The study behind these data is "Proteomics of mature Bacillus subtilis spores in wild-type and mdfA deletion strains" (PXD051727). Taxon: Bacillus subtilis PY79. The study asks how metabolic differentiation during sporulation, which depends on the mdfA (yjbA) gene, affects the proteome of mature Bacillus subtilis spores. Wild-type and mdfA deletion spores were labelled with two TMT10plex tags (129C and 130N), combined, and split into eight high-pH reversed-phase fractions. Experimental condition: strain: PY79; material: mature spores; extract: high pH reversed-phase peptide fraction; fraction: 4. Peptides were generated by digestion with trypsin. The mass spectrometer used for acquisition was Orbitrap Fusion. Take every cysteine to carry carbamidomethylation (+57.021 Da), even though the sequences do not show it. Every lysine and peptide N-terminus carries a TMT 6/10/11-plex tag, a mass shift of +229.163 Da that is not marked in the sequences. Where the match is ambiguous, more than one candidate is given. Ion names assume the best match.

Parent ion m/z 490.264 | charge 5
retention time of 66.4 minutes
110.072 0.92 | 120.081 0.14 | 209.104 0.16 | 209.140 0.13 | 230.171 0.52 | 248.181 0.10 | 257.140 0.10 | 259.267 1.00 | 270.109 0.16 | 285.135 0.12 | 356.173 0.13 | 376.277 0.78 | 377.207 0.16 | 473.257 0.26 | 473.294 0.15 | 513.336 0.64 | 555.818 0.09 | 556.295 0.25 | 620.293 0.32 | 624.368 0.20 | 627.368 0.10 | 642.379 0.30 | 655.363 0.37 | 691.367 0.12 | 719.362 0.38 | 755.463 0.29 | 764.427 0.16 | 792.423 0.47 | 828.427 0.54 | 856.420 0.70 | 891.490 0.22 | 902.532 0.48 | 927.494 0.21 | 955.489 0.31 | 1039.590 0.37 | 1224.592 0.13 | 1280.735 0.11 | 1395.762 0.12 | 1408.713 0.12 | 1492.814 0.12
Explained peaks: y1 at 376.277; y2 at 513.336; y3 at 642.379; y4 at 755.463; y5 at 902.532; y6 at 1039.590; y7(2+) at 555.818; y9 at 1280.735; y10 at 1395.762; y11 at 1492.814; b2 at 473.257; b3 at 620.293; b4 at 719.362; b5 at 856.420; b6 at 955.489; b9 at 1224.592; b11 at 1408.713; y3-H2O at 624.368; b3-CH4SO at 556.295; b4-CH4SO at 655.363; b5-CH4SO at 792.423; b6-CH4SO at 891.490; a4 at 691.367; a5 at 828.427; a6 at 927.494; AH internal at 209.104; HF-CO internal at 257.140; PDG internal at 270.109; HF internal at 285.135; AHF internal at 356.173; imm H at 110.072; imm F at 120.081; cleaved tag at 230.171
Best match: NEM(ox)VHVPDGIAHFLEHK
Posterior probability: 0.99
Lower-ranked matches: none found
Mods: oxidation on M3; Molecular formula: C104[13C]8H173N27[15N]2O30S; Calculated monoisotopic mass: 2446.2833 Da; Explained intensity: 85%; Bond coverage: 15 of 16; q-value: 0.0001; From protein: Uncharacterized zinc protease YmfH (ymfH, O31766); Organism: Bacillus subtilis; Precursor neutral mass: 2446.284 Da; Residues the ladder does not order: N1-E2